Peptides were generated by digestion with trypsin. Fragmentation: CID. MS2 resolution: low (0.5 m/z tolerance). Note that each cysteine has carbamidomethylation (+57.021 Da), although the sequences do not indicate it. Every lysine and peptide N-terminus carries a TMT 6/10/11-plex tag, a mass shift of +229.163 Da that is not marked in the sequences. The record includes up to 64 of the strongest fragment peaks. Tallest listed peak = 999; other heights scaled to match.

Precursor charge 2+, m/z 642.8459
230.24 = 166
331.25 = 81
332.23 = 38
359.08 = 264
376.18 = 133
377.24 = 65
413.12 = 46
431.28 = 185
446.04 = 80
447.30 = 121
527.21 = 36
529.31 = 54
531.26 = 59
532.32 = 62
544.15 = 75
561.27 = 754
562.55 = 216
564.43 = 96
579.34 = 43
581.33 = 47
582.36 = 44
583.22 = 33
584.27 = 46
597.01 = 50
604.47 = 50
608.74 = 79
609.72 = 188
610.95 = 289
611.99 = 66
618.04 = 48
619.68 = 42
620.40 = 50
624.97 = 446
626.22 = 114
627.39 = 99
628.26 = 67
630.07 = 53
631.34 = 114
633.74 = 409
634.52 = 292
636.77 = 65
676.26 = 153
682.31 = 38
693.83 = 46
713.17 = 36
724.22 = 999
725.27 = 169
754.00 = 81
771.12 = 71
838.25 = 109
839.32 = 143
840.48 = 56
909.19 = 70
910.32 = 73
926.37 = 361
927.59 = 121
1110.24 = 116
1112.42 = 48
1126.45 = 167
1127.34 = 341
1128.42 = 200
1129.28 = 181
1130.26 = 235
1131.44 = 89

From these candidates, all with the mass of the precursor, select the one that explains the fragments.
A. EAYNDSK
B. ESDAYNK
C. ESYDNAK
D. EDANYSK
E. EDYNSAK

C = ESYDNAK.

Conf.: 99%
Fragment matches: 724.22 = b4+ | 561.27 = y3+ | 633.74 = parent-H2O++ | 926.37 = y6+ | 359.08 = b1+ | 725.27 = b4+ M+1 | 676.26 = y4+ | 839.32 = y5+ | 376.18 = y1+ | 447.30 = y2+ | 838.25 = b5+ | 331.25 = a1+ | 446.04 = b2+ | 544.15 = y3-NH3+ | 840.48 = y5+ M+1 | 581.33 = a3+